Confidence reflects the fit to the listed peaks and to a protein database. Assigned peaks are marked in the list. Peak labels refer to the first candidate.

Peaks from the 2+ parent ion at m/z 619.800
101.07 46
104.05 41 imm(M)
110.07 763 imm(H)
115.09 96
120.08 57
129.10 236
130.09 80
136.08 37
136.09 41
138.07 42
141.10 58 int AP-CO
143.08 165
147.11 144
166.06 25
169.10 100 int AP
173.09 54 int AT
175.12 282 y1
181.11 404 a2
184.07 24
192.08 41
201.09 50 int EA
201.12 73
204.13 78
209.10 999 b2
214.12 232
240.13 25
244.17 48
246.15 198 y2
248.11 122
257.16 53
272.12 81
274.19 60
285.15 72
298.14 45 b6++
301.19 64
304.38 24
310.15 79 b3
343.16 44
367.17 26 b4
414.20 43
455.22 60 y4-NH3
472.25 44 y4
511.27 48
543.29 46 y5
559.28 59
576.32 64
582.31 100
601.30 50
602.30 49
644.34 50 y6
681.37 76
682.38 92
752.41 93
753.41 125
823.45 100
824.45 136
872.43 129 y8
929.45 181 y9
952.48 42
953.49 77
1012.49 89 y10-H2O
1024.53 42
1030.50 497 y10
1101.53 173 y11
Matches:
1) HATGPMTAPEAR (0.99)
Modified residues: none; Chemical formula: C51H83N17O17S; Monoisotopic mass: 1237.5874 Da; Explained intensity: 58%; Cleavages seen: 9 of 11; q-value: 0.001; Source protein: DCD domain-containing protein (PCOR1329_LOCUS68685, A0ABN9WRG2); Protein positions: 93-104

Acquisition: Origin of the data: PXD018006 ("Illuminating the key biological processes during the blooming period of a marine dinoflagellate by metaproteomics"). Material from Prorocentrum donghaiense was analysed. The sample: material: cells (field phytoplankton); setting: coastal sea, dinoflagellate bloom area; extract: tryptic peptides, high-pH reversed-phase fraction. The proteins underwent trypsin digestion. The fragmentation method was HCD, and the measurements were made on Q Exactive HF.